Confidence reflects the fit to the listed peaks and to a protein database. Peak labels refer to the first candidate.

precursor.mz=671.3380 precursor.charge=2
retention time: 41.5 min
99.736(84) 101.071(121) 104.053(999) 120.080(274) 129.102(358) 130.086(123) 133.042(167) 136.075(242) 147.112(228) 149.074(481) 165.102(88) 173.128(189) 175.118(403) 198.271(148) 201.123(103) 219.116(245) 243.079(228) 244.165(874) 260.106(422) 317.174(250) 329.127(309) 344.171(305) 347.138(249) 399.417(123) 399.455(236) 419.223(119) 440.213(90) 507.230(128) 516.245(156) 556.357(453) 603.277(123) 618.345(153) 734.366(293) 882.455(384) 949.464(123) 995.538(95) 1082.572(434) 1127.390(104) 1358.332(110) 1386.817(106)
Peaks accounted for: y1 = 147.112, y2 = 244.165, y6 = 618.345, y8 = 882.455, y9 = 995.538, y10 = 1082.572, b2 = 260.106, b3 = 347.138, y1-H2O = 129.102, y1-NH3 = 130.086, b2-NH3 = 243.079, b3-H2O = 329.127, SI-CO internal = 173.128, SI internal = 201.123, Imm-Q = 101.071, Imm-M = 104.053, Imm-Y = 136.075
Likeliest peptide: MQSITYSSSIPK [0.99]
Modified residues: none; Molecular formula: C58H96N14O20S; Monoisotopic mass: 1340.6646 Da; Error: -2.4 ppm; Intensity explained: 54%; Backbone bonds with an ion: 6 of 11; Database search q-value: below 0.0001; Source protein: Putative synapsin (A0A3Q0KL50); Residues: 473-484; Protein's organism: Schistosoma mansoni; Observed mass: 1340.661 Da; Order not fixed by the main ion series: M1-Q2, T5-Y6, S7-I10

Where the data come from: Species: Schistosoma mansoni. Conditions of this sample: material: esophageal fragment of adult worm; time: adult, 45 days after mouse infection. Digestion protease: trypsin. Data acquired on Q Exactive HF.